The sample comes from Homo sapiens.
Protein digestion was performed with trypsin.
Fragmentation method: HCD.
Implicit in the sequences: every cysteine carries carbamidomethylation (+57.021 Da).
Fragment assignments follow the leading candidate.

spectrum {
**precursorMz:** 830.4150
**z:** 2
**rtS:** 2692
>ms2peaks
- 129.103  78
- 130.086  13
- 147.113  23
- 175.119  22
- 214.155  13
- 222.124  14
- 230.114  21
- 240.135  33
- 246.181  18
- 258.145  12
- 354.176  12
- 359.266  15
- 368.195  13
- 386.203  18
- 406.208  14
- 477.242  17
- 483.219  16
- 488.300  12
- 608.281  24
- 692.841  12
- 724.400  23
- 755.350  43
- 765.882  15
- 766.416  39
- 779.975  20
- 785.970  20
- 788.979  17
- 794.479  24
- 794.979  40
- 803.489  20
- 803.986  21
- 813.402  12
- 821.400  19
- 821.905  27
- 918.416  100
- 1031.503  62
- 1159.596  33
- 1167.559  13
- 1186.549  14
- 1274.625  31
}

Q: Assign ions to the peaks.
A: 175.119 y1+, 240.135 b2-H2O+, 258.145 b2+, 368.195 b3-H2O+, 386.203 b3+, 406.208 y4+, 477.242 y5+, 483.219 b4-H2O+, 608.281 y6+, 692.841 y12-H2O++, 724.400 b6-H2O+, 755.350 y7+, 765.882 y13++, 821.400 parent-H2O++, 821.905 parent-NH3++, 918.416 y8+, 1031.503 y9+, 1159.596 y10+, 1274.625 y11+

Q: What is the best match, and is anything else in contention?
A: EKQDKIYFMAGSSR (confidence 99%)